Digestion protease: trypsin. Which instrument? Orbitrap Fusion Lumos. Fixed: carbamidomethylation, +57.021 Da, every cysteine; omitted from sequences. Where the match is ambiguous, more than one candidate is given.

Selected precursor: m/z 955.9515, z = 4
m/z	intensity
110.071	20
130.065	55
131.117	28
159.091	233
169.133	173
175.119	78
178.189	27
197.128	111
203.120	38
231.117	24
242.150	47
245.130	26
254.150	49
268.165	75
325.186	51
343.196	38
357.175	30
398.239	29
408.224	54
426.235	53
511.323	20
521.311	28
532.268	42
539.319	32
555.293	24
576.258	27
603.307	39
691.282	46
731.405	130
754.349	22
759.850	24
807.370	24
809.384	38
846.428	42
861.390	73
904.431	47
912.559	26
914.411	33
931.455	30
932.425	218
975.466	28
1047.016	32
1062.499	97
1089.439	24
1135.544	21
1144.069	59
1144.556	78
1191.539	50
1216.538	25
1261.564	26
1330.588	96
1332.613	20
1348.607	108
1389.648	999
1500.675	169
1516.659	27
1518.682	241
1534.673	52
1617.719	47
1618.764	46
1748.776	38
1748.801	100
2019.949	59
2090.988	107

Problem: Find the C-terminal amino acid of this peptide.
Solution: R (arginine).

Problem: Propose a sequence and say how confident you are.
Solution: LQDYGFHAPTMSWPVAGTLMVEPTESEDKAELDR
Match confidence: firm, 99%

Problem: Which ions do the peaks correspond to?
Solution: 110.071: imm H | 159.091: imm W | 169.133: internal PV-CO | 175.119: y1 | 197.128: internal PV | 203.120: internal MV-CO | 231.117: internal MV | 242.150: b2 | 245.130: internal LM | 268.165: internal PVA | 325.186: internal PVAG | 343.196: internal AGTL | 357.175: b3 | 426.235: internal PVAGT | 532.268: y4 | 539.319: internal PVAGTL | 603.307: y5 | 731.405: y6 | 759.850: y13^2+ | 807.370: b14-H2O^2+ | 809.384: y14^2+ | 846.428: y7 | 861.390: b7 | 904.431: a8 | 914.411: b8-H2O | 931.455: y16^2+ | 932.425: b8 | 975.466: y8 | 1062.499: y9 | 1135.544: y21-NH3^2+ | 1144.069: y21^2+ | 1191.539: y10 | 1261.564: b11 | 1330.588: b12-H2O | 1348.607: b12 | 1389.648: y12 | 1500.675: y13-H2O | 1516.659: b13-H2O | 1518.682: y13 | 1534.673: b13 | 1748.801: y15 | 2019.949: y18 | 2090.988: y19

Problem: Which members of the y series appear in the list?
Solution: y1, y4, y5, y6, y7, y8, y9, y10, y12, y13, y14, y15, y16, y18, y19 and y21.

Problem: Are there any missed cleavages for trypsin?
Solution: The sequence shows 1: after K29.

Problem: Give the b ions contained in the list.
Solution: b2, b3, b7, b8, b11, b12 and b13.

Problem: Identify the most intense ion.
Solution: Peak m/z 1389.648 -> y12: the last 12 residues (PTESEDKAELDR), charge 1+.